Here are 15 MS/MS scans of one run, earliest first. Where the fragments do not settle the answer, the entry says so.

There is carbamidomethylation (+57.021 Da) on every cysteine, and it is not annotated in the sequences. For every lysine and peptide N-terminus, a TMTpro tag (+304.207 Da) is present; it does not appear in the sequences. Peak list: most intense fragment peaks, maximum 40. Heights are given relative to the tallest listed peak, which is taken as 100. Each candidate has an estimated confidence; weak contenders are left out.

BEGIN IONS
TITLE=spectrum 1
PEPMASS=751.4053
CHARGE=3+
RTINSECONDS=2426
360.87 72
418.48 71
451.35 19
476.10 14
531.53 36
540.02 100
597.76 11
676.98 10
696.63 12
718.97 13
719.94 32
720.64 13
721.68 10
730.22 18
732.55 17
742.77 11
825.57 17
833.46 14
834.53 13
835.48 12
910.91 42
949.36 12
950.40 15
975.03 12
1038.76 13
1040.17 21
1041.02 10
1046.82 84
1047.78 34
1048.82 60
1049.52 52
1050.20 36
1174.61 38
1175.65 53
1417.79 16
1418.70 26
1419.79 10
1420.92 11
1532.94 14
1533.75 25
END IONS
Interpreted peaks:
  451.35 y1 +K
  720.64 y3 +LR
  360.87 y3(2+)
  418.48 y4(2+) +D
  950.40 y5 +N[Deamidated]
  476.10 y5(2+)
  540.02 y6(2+) +Q
  597.76 y7(2+) +D
  825.57 y11(2+)
  910.91 y13(2+) +GI
  732.55 b4
  833.46 b5 +T
  1174.61 b8 +PED
  1417.79 b10 +QN[Deamidated]
  1532.94 b11 +D
Call: QGIETPEDQN[Deamidated]DLRK (probable, 95%)
Chemical formula: C83[13C]14H160N22[15N]4O34; Bond coverage: 10 of 13; From protein: Splicing factor 1 (SF1, Q15637); Residues: 228-241

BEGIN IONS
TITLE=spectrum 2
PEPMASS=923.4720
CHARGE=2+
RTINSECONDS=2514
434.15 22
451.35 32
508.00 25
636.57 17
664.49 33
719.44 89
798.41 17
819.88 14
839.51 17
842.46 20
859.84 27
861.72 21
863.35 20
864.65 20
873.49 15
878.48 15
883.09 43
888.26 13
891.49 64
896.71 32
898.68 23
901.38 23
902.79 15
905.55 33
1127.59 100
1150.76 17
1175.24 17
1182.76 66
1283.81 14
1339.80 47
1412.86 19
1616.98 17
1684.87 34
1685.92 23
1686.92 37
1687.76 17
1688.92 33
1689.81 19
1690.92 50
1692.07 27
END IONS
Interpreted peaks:
  451.35 y1 +K
  798.41 y3 +W[Dioxidation]E
  1182.76 y7
  1283.81 y8 +T
  1412.86 y9 +E
  434.15 b1 +E
  664.49 b3 +ET
  901.38 b6-H2O
  636.57 a3
Call: EETPGTEW[Dioxidation]EK (probable, 90%)
Chemical formula: C68[13C]14H126N14[15N]4O29; Bond coverage: 5 of 9; From protein: Clathrin light chain B (CLTB, P09497); Residues: 185-194

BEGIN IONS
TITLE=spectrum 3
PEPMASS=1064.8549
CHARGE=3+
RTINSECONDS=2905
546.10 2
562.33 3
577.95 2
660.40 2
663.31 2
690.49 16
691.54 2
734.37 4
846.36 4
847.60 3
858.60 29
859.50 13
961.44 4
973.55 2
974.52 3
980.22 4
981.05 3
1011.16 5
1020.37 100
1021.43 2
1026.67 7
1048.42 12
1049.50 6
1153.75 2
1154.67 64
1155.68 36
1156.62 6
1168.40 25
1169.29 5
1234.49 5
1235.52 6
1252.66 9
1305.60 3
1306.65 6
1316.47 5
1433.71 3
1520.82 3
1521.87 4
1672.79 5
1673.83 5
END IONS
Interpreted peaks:
  660.40 y8
  846.36 y10 +GE
  961.44 y11 +N[Deamidated]
  1048.42 y12 +S
  1234.49 y14 +SV
  1305.60 y15 +A
  1433.71 y16 +Q
  1672.79 y19 +PAA
  1020.37 y23(2+)
  1168.40 y26(2+) +PAQ
  562.33 b3 +GSL
  690.49 b4 +Q
  858.60 b6 +PA
  1026.67 b8 +PA
  1154.67 b9 +Q
  1520.82 b13
  980.22 b18(2+)
  1011.16 y23-H2O(2+)
  691.54 b4 isotope
  859.50 b6 isotope
  1049.50 y12 isotope
  1155.68 b9 isotope
  1673.83 y19 isotope
Call: GSLQPAPAQPPGDPAAQASVSN[Deamidated]GEDAGGGAGR (probable, 85%)
Chemical formula: C126[13C]7H211N39[15N]2O50; Bond coverage: 13 of 31; From protein: Ubiquitin domain-containing protein UBFD1 (UBFD1, O14562); Residues: 52-83

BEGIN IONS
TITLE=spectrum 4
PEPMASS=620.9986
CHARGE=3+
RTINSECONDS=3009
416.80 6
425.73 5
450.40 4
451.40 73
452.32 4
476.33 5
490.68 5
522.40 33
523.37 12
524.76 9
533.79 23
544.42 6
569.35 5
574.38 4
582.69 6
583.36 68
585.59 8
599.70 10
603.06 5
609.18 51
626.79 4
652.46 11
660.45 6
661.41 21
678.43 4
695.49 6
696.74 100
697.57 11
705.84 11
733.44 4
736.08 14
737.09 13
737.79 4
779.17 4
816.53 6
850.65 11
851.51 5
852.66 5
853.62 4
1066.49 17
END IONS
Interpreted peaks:
  451.40 y1 +K
  522.40 y2 +A
  609.18 y3 +S
  850.65 b4
  476.33 b5(2+) +T
  1066.49 b6 +D
  533.79 b6(2+)
  583.36 b7(2+) +V
  626.79 b8(2+) +S
  705.84 b10(2+) +SA
  678.43 y4-H2O
  524.76 b6-H2O(2+)
  574.38 b7-H2O(2+)
  696.74 y4 or b10-H2O(2+)
  452.32 y1 isotope
  851.51 b4 isotope
Call: W[Dioxidation]PTETDVSSAK (probable, 90%)
Chemical formula: C69[13C]14H131N15[15N]4O28; Bond coverage: 7 of 10; From protein: Microtubule-associated protein 4 (MAP4, P27816); Residues: 322-332

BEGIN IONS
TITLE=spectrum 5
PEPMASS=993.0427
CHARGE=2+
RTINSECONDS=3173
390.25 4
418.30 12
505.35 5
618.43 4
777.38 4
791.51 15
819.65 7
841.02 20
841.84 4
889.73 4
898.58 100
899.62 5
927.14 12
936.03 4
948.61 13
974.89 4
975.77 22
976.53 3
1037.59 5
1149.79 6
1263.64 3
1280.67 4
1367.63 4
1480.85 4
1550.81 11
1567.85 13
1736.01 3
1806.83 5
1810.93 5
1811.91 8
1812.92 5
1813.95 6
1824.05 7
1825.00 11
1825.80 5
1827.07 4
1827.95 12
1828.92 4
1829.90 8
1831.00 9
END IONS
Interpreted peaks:
  1037.59 y7
  1280.67 y9 +NE
  1367.63 y10 +S
  1480.85 y11 +L
  1567.85 y12 +S
  418.30 b1 +I
  505.35 b2 +S
  618.43 b3 +L
  819.65 b5 +SN
  948.61 b6 +E
  1149.79 b8 +SN
  841.02 b10(2+) +KV
  898.58 b11(2+) +N[Deamidated]
  927.14 b12(2+) +G
  1263.64 y9-NH3
  1550.81 y12-NH3
  390.25 a1
  791.51 a5
  1825.00 a12
Call: ISLSNESNKVN[Deamidated]GN (secure, 98%)
Chemical formula: C71[13C]14H143N19[15N]4O30; Bond coverage: 10 of 12; From protein: Glycogen phosphorylase, liver form (PYGL, P06737); Residues: 835-847

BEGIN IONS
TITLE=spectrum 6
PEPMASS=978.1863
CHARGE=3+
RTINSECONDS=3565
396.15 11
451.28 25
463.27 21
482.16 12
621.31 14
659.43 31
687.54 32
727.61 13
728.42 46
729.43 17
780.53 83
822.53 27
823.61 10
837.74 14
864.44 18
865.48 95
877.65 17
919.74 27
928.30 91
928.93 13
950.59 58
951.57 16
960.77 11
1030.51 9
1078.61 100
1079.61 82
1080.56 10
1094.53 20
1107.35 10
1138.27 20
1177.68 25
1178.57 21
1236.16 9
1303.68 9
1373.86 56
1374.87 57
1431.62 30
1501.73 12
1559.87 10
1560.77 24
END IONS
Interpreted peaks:
  451.28 y1 +K
  728.42 y4 +GGY
  1177.68 y8
  1373.86 y10 +PV
  687.54 y10(2+)
  1501.73 y11 +Q
  928.30 y14(2+) +PQQ
  463.27 b2 +SA
  659.43 b4 +PV
  822.53 b5 +Y
  950.59 b6 +Q
  1078.61 b7 +Q
  1303.68 b9 +PQ
  1559.87 b11 +QQ
  780.53 b11(2+)
  729.43 y4 isotope
  823.61 b5 isotope
  951.57 b6 isotope
  1079.61 b7 isotope
  1178.57 y8 isotope
  1374.87 y10 isotope
Call: SAPVYQQPQQQPVAQSYGGYK (secure, 99%)
Chemical formula: C120[13C]14H204N30[15N]4O39; Bond coverage: 11 of 20; From protein: LIM and SH3 domain protein 1 (LASP1, Q14847); Residues: 167-187; Termini: one end was not made by the enzyme

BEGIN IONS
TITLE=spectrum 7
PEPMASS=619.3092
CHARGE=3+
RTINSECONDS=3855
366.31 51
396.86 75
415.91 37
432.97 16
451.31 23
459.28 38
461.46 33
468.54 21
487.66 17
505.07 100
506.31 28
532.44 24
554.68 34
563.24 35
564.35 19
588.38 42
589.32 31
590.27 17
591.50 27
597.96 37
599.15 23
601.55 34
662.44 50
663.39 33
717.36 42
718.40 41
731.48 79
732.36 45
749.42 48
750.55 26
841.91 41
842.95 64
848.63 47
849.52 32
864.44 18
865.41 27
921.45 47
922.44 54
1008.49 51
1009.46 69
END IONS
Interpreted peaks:
  459.28 y3 +FHR
  588.38 y4 +E
  717.36 y5 +E
  864.44 y6 +F
  432.97 y6(2+)
  921.45 y7 +G
  461.46 y7(2+)
  1008.49 y8 +S
  505.07 y8(2+)
  554.68 y9(2+) +V
  597.96 y10(2+) +S
  563.24 b2 +EE
  662.44 b3 +V
  749.42 b4 +S
  848.63 b5 +V
  468.54 b6(2+) +S
  750.55 b4 isotope
  849.52 b5 isotope
Call: EEVSVSGFEEFHR (secure, 99%)
Chemical formula: C76[13C]7H123N19[15N]2O27; Bond coverage: 9 of 12; From protein: Thioredoxin domain-containing protein 17 (TXNDC17, Q9BRA2); Residues: 5-17; Termini: one end was not made by the enzyme

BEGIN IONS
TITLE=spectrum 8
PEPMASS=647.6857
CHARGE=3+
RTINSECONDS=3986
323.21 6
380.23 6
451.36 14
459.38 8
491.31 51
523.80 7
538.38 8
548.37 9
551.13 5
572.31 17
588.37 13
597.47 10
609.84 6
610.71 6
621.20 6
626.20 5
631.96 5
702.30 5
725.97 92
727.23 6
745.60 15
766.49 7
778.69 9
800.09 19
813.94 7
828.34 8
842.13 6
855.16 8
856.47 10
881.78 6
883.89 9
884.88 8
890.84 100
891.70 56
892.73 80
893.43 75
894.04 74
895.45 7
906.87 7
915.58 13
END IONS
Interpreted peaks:
  451.36 y1 +K
  538.38 y2 +S
  766.49 y4 +DL
  572.31 y7(2+) +PE[Cation:Na]E
  725.97 y10(2+) +PPL
  491.31 b2 +GE
  588.37 b3 +P
  702.30 b10(2+)
Call: GEPPLPEEDLSK and a sodium ion in place of a proton (+21.982 Da), position not fixed by the fragments (probable, 90%)
From protein: Eukaryotic translation initiation factor 3 subunit H (EIF3H, O15372); Residues: 292-303

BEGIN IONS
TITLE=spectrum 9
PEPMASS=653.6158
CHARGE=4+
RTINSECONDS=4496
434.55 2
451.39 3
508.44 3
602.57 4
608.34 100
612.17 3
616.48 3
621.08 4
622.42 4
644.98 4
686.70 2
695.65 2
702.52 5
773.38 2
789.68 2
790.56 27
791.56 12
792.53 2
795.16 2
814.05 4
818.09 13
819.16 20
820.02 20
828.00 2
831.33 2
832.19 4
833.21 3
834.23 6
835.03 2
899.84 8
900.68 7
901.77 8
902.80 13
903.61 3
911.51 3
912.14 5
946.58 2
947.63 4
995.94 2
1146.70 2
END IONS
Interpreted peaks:
  451.39 y1 +K
  508.44 y2 +G
  622.42 y3 +N
  790.56 y5 +PA
  686.70 y9(2+)
  621.08 b5(2+)
  911.51 b9(2+)
  902.80 b9-H2O(2+)
  608.34 y8(2+) or b9(3+)
  791.56 y5 isotope
Call: KLW[Dioxidation]GDRYFDPANGK (outside chance, 35%)

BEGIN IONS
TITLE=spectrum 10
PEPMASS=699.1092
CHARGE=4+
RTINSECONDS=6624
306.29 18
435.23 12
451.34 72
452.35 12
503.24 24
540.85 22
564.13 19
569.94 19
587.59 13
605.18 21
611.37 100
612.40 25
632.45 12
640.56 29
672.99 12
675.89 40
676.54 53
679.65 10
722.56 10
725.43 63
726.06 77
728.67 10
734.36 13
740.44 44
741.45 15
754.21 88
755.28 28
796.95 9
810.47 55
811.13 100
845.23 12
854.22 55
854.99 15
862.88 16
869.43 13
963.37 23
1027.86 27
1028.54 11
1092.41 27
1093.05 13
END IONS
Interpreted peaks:
  451.34 y1 +K
  611.37 y2 +C
  306.29 y2(2+)
  740.44 y3 +E
  869.43 y4 +E
  435.23 y4(2+)
  672.99 y8(2+)
  605.18 b9(2+)
  640.56 b10(2+) +A
  675.89 b11(2+) +A
  725.43 b12(2+) +V
  754.21 b13(2+) +G
  810.47 b14(2+) +L
  854.22 b15(2+) +S
  963.37 b16(2+) +W[Dioxidation]
  1027.86 b17(2+) +E
  1092.41 b18(2+) +E
  845.23 b15-H2O(2+)
  452.35 y1 isotope
  612.40 y2 isotope
  741.45 y3 isotope
Call: EAHLPPGAMAAVGLSW[Dioxidation]EECK (probable, 90%)
Chemical formula: C110[13C]14H195N27[15N]4O37S2; Bond coverage: 11 of 19; From protein: Fatty acid synthase (FASN, P49327); Residues: 612-631

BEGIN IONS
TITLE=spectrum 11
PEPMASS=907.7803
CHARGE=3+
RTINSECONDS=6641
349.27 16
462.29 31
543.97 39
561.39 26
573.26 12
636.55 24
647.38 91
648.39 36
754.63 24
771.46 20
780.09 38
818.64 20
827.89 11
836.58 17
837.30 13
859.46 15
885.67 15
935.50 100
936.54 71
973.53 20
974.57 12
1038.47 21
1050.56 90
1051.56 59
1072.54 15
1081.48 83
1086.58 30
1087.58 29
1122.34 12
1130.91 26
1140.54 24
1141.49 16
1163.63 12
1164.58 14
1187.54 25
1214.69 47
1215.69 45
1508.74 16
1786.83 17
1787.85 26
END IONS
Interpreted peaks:
  349.27 y3 +SSR
  462.29 y4 +L
  561.39 y5 +V
  935.50 y8 +PNY
  1050.56 y9 +D
  1163.63 y10 +L
  754.63 y14(2+)
  818.64 y15(2+) +Q
  1038.47 y19(2+)
  647.38 b3 +DLN
  859.46 b5 +PD
  973.53 b6 +N
  1086.58 b7 +L
  543.97 b7(2+)
  1214.69 b8 +Q
  636.55 b9(2+) +G
  780.09 b12(2+) +GDD
  836.58 b13(2+) +L
  1786.83 b14 +D
  1081.48 b17(2+) +PNY
  1130.91 b18(2+) +V
  1187.54 b19(2+) +L
  827.89 b13-H2O(2+) or b13-NH3(2+)
  648.39 b3 isotope
  936.54 y8 isotope
  974.57 b6 isotope
  1051.56 y9 isotope
  1215.69 b8 isotope
Call: DLNPDNLQGGDDLDPNYVLSSR (secure, 99%)
Chemical formula: C109[13C]7H182N30[15N]2O43; Bond coverage: 12 of 21; From protein: Creatine kinase B-type (CKB, P12277); Residues: 109-130; Termini: one end was not made by the enzyme

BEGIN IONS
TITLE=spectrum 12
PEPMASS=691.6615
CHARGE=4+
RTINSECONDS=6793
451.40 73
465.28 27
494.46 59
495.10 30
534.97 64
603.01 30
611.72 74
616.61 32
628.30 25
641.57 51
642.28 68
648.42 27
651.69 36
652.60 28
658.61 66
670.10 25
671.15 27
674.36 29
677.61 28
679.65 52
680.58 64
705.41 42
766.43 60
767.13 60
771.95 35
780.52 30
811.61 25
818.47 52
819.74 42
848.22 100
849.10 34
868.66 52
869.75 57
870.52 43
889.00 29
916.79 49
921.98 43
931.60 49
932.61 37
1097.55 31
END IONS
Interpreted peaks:
  819.74 y4
  766.43 y11(2+)
  848.22 y12(2+) +Y
  916.79 y13(2+) +H
  705.41 b4
  818.47 b5 +L
  931.60 b6 +L
  534.97 b7(2+) +H
  616.61 b8(2+) +Y
  680.58 b9(2+) +Q
  780.52 b11(2+) +TV
  932.61 b6 isotope
Call: GFPVLLHYQTVSEPAVIKR selected as M+1 (secure, 99%)
Chemical formula: C117[13C]14H210N28[15N]4O32; Bond coverage: 8 of 18; From protein: HBS1-like protein (HBS1L, Q9Y450); Residues: 597-615

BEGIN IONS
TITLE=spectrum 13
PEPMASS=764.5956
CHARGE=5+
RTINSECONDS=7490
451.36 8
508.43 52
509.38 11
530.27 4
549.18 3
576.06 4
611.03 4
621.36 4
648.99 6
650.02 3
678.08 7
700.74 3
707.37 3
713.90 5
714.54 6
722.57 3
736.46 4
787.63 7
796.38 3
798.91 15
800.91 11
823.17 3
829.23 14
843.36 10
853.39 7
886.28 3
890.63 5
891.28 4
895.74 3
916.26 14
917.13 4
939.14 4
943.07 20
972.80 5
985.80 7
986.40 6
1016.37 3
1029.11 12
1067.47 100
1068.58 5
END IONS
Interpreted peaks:
  451.36 y1 +K
  508.43 y2 +G
  621.36 y3 +I
  736.46 y4 +D
  916.26 b14(2+)
  509.38 y2 isotope
Call: AVTLHDQGTAQW[Dioxidation]ADLSSQFYLREEDIGK (favoured, 75%)

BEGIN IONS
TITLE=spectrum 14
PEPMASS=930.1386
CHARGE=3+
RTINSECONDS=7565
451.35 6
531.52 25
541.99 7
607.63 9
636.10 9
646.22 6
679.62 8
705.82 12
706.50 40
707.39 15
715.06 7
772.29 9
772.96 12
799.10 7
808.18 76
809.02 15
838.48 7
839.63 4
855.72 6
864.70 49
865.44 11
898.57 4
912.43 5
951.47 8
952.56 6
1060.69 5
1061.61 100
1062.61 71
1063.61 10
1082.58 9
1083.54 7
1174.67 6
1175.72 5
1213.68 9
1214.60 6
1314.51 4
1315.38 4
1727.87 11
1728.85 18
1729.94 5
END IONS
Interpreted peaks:
  451.35 y1 +K
  706.50 y4 +PSA
  1061.61 y7 +PEE
  531.52 y7(2+)
  1174.67 y8 +L
  838.48 b5
  951.47 b6 +L
  1082.58 b7 +M
  541.99 b7(2+)
  1213.68 b8 +M
  636.10 b9(2+) +G
  679.62 b10(2+) +S
  715.06 b11(2+) +A
  772.29 b12(2+) +D
  808.18 b13(2+) +A
  1727.87 b14 +L
  864.70 b14(2+)
  705.82 b11-H2O(2+)
  799.10 b13-H2O(2+)
  839.63 b5 isotope
  952.56 b6 isotope
  1062.61 y7 isotope
  1083.54 b7 isotope
  1175.72 y8 isotope
  1214.60 b8 isotope
Call: N[Deamidated]GM[Oxidation]TLLMMGSADALPEEPSAK (favoured, 80%)

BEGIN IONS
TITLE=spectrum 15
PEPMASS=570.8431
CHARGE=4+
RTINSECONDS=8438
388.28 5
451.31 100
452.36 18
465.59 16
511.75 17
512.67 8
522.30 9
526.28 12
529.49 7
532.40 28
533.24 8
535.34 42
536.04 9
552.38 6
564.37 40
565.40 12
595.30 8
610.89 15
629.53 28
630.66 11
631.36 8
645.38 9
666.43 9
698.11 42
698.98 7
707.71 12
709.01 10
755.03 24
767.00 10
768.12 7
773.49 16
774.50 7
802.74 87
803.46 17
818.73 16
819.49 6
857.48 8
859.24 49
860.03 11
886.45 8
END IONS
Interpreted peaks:
  451.31 y1 +K
  564.37 y2 +L
  629.53 y9(2+)
  698.11 y10(2+) +H
  818.73 y12(2+) +QL
  532.40 b2 +NI
  645.38 b3 +L
  773.49 b4 +Q
  886.45 b5 +L
  767.00 b11(2+)
  802.74 b12(2+) +A
  859.24 b13(2+) +L
  452.36 y1 isotope
  533.24 b2 isotope
  565.40 y2 isotope
  774.50 b4 isotope
Call: NILQLHDLTTGALLK, carrying a sodium ion in place of a proton (+21.982 Da) at an undetermined site (probable, 90%)
From protein: Prolyl endopeptidase (PREP, P48147); Residues: 359-373

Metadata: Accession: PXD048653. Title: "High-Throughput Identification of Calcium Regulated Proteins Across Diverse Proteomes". Derived from Homo sapiens. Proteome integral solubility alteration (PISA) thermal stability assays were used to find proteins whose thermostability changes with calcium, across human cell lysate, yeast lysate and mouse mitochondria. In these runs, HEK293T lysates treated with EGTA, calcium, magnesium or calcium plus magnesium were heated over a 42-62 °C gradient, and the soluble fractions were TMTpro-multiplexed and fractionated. HEK293T lysate mixed with EGTA, CaCl2, MgCl2 or both, heated 42-62 °C, soluble fraction collected; reduced, alkylated, SP3 cleanup, LysC/trypsin digestion, TMTpro labelling, fractionation; Orbitrap Eclipse LC-MS/MS. Sample details: strain: HEK293T; material: cell lysate, soluble fraction after heating; treatment: thermal gradient 42-62 °C (PISA); fraction: 3. Proteins were subjected to digestion with trypsin. Acquisition: CID on Orbitrap Eclipse. The fragment scans are low resolution (about ±0.5 m/z).